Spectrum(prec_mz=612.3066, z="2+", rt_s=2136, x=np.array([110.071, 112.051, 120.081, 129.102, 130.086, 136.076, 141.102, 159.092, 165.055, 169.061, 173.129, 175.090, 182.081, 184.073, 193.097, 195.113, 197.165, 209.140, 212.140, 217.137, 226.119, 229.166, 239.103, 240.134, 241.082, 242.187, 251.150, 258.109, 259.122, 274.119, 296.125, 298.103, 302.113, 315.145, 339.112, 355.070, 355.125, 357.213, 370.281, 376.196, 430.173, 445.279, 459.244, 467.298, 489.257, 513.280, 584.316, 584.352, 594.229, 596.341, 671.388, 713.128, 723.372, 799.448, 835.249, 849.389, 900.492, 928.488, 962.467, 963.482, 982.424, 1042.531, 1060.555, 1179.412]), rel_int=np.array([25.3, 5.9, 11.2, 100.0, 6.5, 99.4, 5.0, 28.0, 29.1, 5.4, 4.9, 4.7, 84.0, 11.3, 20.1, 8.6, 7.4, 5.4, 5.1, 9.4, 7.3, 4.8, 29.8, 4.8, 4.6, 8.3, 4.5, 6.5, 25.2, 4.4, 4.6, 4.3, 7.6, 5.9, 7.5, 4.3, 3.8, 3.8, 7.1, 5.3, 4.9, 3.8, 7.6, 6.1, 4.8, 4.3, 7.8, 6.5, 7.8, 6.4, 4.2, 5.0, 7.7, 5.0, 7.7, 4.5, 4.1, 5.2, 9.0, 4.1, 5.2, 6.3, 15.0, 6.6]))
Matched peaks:
- 136.076: Y immonium
- 182.081: y1
- 239.103: y2
- 159.092: W immonium
- 242.187: b2
- 370.281: b3
- 1042.531: b9
- 467.298: b4-H2O
- 928.488: b7
- 982.424: y8
- 799.448: b6
- 430.173: int DWQ
- 296.125: y3
- 671.388: b5
- 900.492: a7
- 357.213: int LKD
Putative IDs:
1) KLKDWQEGGY - very likely
2) KLKNWEEGGY - long shot
More than one peptide fits the precursor and some of the fragments.
Modified residues: none
Chemical formula: C56H82N14O17
Share of listed intensity explained: 39%
Cleavages seen: 7 of 9
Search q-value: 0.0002
Protein's organism: Homo sapiens
Precursor neutral mass: 1222.599 Da

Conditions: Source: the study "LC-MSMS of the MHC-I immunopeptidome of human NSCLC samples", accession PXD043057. Sample from Homo sapiens. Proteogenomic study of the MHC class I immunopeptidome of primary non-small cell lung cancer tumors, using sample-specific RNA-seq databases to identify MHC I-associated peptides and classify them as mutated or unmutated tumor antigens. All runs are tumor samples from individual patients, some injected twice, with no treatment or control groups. Recorded for this sample: material: lung tumor tissue; clinical group: non-small cell lung carcinoma; extract: MHC class I immunoprecipitation (W6/32), eluted peptides. No protease was used to prepare these peptides. Data acquired on orbitrap.